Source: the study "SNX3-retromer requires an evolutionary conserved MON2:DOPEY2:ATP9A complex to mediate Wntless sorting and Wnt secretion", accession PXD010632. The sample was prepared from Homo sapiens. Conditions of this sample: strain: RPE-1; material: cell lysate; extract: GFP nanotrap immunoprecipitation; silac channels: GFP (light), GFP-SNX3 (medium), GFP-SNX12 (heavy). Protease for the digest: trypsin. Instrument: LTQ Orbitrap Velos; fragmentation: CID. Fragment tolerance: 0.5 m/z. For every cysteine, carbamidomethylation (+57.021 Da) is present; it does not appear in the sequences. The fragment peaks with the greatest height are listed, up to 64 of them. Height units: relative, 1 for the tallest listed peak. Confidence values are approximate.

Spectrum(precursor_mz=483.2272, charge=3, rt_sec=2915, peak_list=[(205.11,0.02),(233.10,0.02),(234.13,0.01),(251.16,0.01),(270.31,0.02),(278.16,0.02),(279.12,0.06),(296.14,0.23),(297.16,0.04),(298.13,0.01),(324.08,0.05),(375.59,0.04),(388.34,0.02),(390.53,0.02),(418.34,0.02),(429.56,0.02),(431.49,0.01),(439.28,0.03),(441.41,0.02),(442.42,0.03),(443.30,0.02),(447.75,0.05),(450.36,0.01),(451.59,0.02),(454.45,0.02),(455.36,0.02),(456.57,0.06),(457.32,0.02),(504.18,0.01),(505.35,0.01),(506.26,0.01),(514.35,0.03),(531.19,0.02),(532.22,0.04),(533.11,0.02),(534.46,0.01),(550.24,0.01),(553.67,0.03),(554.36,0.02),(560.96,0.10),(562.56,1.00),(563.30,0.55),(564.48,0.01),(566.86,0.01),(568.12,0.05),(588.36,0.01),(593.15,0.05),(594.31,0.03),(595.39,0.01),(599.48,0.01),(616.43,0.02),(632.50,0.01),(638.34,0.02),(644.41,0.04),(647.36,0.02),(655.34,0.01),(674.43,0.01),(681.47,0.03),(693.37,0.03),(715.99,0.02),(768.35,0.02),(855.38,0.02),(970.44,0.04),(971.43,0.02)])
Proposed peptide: CYPDR(+10)VDYVDK(+8) - 99%
Molecular formula: C50[13C]12H92N10[15N]6O21S
Precursor error: +2.0 ppm
Bonds covered: 3 of 10
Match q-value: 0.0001
Taxon: Homo sapiens
Observed mass: 1446.660 Da
Ions assigned:
296.14	a2
532.22	y4
562.56	y9^2
644.41	y10^2